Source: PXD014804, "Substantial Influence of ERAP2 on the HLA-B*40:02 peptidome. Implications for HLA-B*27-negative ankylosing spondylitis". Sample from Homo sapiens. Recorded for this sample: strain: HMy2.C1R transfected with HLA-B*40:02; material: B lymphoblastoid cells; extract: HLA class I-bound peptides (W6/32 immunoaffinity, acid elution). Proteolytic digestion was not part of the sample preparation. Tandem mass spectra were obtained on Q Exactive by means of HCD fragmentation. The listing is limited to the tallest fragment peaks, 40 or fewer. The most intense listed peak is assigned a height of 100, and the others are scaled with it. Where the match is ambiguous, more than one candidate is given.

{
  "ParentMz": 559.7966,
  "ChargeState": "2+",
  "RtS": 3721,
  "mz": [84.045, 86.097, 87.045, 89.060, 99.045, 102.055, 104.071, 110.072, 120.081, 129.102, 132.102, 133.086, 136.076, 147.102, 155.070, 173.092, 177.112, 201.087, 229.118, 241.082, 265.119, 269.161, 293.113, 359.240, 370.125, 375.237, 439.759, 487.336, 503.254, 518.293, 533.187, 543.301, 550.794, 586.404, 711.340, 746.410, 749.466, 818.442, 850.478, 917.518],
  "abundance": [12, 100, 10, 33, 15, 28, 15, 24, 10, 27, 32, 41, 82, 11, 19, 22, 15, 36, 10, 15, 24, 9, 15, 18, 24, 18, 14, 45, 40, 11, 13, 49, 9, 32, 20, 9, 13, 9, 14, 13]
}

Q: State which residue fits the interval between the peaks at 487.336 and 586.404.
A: They sit 99.068 apart, and that matches valine (V) (residue mass 99.068).

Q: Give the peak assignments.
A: y(1)+ +L at 132.102, y(3)+ +RA at 359.240, y(4)+ +K at 487.336, y(5)+ +V at 586.404, y(6)+ +Y at 749.466, y(6)++ at 375.237, y(7)++ +E at 439.759, b(2)+ +(-17.03)-QE at 241.082, b(3)+ +E at 370.125, b(4)+ +Y at 533.187, a(1)+ at 84.045, prec-H2O++ at 550.794, internal-EY-CO at 265.119, internal-EY at 293.113, imm L/I at 86.097, imm E at 102.055, imm Y at 136.076

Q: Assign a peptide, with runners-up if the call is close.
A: (-17.03)-QEEYVKRAL
Est. probability: 99%